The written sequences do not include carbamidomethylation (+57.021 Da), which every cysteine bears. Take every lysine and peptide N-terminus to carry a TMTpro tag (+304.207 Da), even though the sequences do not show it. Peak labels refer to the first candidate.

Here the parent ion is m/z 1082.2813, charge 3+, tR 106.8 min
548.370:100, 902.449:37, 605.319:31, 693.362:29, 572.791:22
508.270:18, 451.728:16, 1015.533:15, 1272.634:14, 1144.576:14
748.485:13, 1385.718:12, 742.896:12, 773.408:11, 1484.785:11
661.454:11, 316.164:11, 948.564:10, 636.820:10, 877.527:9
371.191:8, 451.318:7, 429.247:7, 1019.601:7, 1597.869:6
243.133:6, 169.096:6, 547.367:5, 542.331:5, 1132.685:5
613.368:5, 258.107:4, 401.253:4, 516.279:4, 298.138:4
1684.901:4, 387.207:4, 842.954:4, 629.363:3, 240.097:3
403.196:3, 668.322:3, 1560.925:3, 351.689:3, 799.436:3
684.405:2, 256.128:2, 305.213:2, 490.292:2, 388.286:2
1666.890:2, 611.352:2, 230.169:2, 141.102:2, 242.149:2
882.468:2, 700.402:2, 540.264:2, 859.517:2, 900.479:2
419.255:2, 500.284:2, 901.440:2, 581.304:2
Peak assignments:
- internal PA-CO, 141.10
- internal PA, 169.10
- internal EQ-H2O, 240.10
- internal QI, 242.15
- internal EL, 243.13
- internal SPA, 256.13
- internal EQ, 258.11
- internal PAE, 298.14
- intact tag, 305.21
- internal PAF, 316.16
- internal LEQ, 371.19
- internal SPAF, 403.20
- b1, 419.26
- internal PAFI, 429.25
- y1, 451.32
- b2, 490.29
- internal PAELE, 540.26
- internal PAFIL, 542.33
- y2, 548.37
- b3, 605.32
- internal PAFILA, 613.37
- y3, 661.45
- internal PAELEQ, 668.32
- y4, 748.49
- b5, 773.41
- y5-H2O, 859.52
- y5, 877.53
- b6, 902.45
- y6, 948.56
- b7, 1015.53
- y7, 1019.60
- y8, 1132.69
- b8, 1144.58
- b9, 1272.63
- b10, 1385.72
- b11, 1484.79
- y12, 1560.93
- b12, 1597.87
- b13-H2O, 1666.89
- b13, 1684.90
Shortlist:
* NADPAELEQIVLSPAFILAAESLPK (99%)
Modified residues: only the fixed ones; Chemical formula: C136[13C]14H244N30[15N]4O44; Theoretical neutral mass: 3243.8252 Da; Bond coverage: 20 of 24; Measured neutral mass: 3243.822 Da; Stretches of unproven order: P4-A5, P14-I17

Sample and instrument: In terms of species, the sample is from Homo sapiens. Enzyme used for proteolysis: trypsin. Run on Orbitrap Exploris 480, fragmented with HCD.